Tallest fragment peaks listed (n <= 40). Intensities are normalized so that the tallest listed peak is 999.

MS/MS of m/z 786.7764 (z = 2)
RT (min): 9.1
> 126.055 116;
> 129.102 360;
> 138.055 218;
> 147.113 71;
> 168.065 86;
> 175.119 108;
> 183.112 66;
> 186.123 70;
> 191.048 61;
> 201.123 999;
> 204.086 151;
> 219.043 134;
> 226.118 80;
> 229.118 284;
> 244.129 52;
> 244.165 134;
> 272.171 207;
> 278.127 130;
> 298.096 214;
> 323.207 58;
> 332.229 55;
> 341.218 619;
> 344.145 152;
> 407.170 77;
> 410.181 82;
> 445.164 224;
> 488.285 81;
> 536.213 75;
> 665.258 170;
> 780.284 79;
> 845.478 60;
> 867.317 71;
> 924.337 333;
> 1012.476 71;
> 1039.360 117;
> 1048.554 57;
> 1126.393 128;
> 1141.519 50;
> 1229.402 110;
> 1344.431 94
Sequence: DLDCSDGSDEEECR [99%]
Calculated monoisotopic mass: 1571.5352 Da | Share of listed intensity explained: 50% | Bond coverage: 12 of 13 | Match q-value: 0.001 | Neutral mass: 1571.538 Da
Fragment matches:
175.119: y1
191.048: CS internal
201.123: a2
219.043: DC internal
229.118: b2
278.127: y2
344.145: b3
407.170: y3
536.213: y4
665.258: y5
780.284: y6
867.317: y7
924.337: y8
1039.360: y9
1126.393: y10
1229.402: y11
1344.431: y12

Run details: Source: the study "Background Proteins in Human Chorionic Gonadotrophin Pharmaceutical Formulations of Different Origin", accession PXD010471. The sample comes from Homo sapiens. The sample was digested using trypsin. Note that the data were acquired on Q Exactive with HCD fragmentation.